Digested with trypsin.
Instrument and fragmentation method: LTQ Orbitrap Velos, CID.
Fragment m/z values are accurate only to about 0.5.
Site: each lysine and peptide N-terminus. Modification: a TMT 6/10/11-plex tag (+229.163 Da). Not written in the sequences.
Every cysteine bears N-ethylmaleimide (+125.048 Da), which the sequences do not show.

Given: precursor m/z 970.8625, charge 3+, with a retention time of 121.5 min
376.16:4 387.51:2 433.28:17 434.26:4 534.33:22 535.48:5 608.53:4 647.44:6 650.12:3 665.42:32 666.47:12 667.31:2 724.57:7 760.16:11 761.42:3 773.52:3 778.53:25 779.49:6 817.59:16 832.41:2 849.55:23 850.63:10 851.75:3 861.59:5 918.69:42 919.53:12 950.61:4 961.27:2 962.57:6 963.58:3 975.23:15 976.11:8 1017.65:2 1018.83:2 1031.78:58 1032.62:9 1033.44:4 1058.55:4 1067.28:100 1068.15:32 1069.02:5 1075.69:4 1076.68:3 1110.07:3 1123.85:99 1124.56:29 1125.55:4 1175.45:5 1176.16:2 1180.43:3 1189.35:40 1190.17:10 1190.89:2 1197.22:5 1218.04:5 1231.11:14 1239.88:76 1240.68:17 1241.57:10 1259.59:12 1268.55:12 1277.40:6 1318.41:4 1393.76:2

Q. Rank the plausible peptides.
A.
  KADCTITMADSDLLALMTGK: high, 99%

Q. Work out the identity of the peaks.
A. 376.16 [y1] | 433.28 [y2] | 434.26 [y2 isotope] | 534.33 [y3] | 535.48 [y3 isotope] | 608.53 [b6++] | 647.44 [y4-H2O] | 665.42 [y4] | 666.47 [y4 isotope] | 760.16 [b9++] | 773.52 [b3] | 778.53 [y5] | 779.49 [y5 isotope] | 817.59 [b10++] | 849.55 [y6] | 850.63 [y6 isotope] | 918.69 [b12++] | 962.57 [y7] | 963.58 [y7 isotope] | 975.23 [b13++] | 1031.78 [b14++] | 1067.28 [b15++] | 1075.69 [y8] | 1076.68 [y8 isotope] | 1123.85 [b16++] | 1189.35 [b17++] | 1231.11 [b18-H2O++ or b18-NH3++] | 1239.88 [b18++] | 1259.59 [b19-H2O++ or b19-NH3++] | 1268.55 [b19++]

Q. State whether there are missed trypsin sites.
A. Cleavage did not occur after K1; the total is 1.

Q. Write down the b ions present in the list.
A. b3, b6, b9, b10, b12, b13, b14, b15, b16, b17, b18 and b19.